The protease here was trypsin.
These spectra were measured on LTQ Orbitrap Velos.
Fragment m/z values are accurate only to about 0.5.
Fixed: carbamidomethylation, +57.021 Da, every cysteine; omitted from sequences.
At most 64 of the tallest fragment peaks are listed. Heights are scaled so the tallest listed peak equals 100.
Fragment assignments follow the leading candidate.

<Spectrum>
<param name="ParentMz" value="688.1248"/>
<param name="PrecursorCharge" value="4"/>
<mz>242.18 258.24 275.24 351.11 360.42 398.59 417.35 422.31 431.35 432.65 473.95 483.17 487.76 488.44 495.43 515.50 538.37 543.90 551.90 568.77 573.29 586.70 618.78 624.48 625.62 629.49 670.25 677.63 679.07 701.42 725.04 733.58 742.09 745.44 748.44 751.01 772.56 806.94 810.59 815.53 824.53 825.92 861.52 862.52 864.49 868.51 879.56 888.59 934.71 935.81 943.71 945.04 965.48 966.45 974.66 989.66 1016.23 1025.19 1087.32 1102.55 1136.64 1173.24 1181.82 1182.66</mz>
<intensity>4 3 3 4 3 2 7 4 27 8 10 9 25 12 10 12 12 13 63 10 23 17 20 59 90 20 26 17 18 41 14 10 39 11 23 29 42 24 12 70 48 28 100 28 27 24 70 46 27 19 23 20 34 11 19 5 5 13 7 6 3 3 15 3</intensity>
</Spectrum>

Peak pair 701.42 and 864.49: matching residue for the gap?
Delta = 163.07; match: tyrosine (Y) (residue mass 163.06).

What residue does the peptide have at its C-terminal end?
K (lysine).

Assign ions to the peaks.
275.24  y2 +QK
701.42  y6
351.11  y6²⁺
864.49  y7 +Y
432.65  y7²⁺
965.48  y8 +T
677.63  y11²⁺ +M[+15.9949]LQ
751.01  y12²⁺ +F
824.53  y13²⁺ +F
888.59  y14²⁺ +Q
945.04  y15²⁺ +I
538.37  b5
748.44  b7 +PL
861.52  b8 +I
431.35  b8²⁺
974.66  b9 +I
487.76  b9²⁺
1102.55  b10 +Q
551.90  b10²⁺
625.62  b11²⁺ +F
772.56  b13²⁺ +FM[+15.9949]
943.71  b16²⁺ +LQT
1025.19  b17²⁺ +Y
1181.82  b20²⁺ +GQQ
258.24  y2-NH3
934.71  b16-H2O²⁺
1016.23  b17-H2O²⁺
815.53  y13-H2O²⁺ or y20-H2O³⁺
879.56  y22³⁺ or y14-H2O²⁺
862.52  b8 13C
966.45  y8 13C

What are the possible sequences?
ISSHIPLIIQFFM[+15.9949]LQTYGQQLQK [confident, 99%]

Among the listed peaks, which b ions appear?
b5, b7, b8, b9, b10, b11, b13, b16, b17 and b20.

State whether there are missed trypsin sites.
No, none.

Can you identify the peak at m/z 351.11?
m/z 351.11 is labelled y6²⁺, which refers to the last 6 residues (GQQLQK), charge 2+.